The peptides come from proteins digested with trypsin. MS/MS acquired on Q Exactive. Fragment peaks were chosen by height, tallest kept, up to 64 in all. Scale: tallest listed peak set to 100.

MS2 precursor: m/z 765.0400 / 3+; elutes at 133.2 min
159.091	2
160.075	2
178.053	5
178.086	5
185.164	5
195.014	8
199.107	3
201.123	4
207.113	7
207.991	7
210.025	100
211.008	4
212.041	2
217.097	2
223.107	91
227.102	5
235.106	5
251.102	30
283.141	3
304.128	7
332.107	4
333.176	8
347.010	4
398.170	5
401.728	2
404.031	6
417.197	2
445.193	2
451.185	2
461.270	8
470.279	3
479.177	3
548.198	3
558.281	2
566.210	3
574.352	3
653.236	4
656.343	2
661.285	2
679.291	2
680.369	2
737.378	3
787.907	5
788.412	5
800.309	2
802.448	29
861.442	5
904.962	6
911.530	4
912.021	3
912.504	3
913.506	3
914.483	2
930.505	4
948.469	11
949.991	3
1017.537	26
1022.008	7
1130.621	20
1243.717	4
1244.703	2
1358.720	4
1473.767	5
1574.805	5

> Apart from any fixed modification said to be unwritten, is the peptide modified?
No.

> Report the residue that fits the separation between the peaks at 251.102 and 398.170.
The spacing of 147.068 matches phenylalanine (F), whose residue mass is 147.068.

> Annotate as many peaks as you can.
* 333.176 = y3
* 461.270 = y4
* 574.352 = y5
* 802.448 = y7
* 401.728 = y7^2
* 930.505 = y8
* 1017.537 = y9
* 1130.621 = y10
* 1243.717 = y11
* 1358.720 = y12
* 1473.767 = y13
* 737.378 = y13^2
* 1574.805 = y14
* 787.907 = y14^2
* 861.442 = y15^2
* 904.962 = y16^2
* 948.469 = y17^2
* 1022.008 = y18^2
* 251.102 = b2
* 398.170 = b3
* 912.504 = y8-H2O
* 223.107 = a2
* 201.123 = internal IS
* 207.113 = internal FS-CO
* 217.097 = internal FS-H2O
* 235.106 = internal FS
* 332.107 = internal TDD
* 445.193 = internal TDDI
* 451.185 = internal SFTD
* 470.279 = internal PMLK
* 479.177 = internal FTDD
* 656.343 = internal PMLKGE
* 788.412 = y14^2 isotope

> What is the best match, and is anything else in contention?
SYFSSFTDDIISQPMLKGEK
Confidence: 0.99
Other candidates: none close

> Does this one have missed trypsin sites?
It contains 1, located after K17.

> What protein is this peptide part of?
Mitochondrial import receptor subunit TOM70 (TOMM70, O94826, Homo sapiens), residues 259 to 278 (other genes whose proteins hold it: 2).

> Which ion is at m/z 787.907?
The signal at m/z 787.907 corresponds to y14^2, namely the last 14 residues (TDDIISQPMLKGEK), charge 2+.

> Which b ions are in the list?
b2 and b3.